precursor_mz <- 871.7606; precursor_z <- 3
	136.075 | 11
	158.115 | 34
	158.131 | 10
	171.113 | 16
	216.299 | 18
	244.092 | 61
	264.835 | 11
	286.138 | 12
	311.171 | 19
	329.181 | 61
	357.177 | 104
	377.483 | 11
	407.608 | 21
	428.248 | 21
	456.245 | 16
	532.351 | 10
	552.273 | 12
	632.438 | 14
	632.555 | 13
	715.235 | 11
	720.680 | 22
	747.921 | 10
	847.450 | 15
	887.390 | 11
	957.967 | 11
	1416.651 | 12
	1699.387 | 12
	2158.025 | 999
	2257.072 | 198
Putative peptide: ADGIVPETWIDGPKDTSVEDALER
Estimated confidence: 0.60
Could also be: another sequence or form (prob. 0.40)
Observed mass: 2612.260 Da
Fragment annotation: y19+ 2158.03, y20+ 2257.07, b4+ 357.18, b3+ 244.09, a4+ 329.18, a5+ 428.25, int(GI) 171.11, b5+ 456.25, int(DGI) 286.14, y17-NH3++ 957.97

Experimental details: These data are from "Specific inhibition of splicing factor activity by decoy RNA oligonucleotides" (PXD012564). Sample source (organism): Homo sapiens. Sample details: strain: HEK293; material: nuclear extract; extract: biotinylated RNA oligonucleotide pull-down. Peptides were generated by digestion with trypsin. The instrument used was Q Exactive. The peak lists were processed by MaxQuant, which moves fragments of known charge to their 1+ m/z.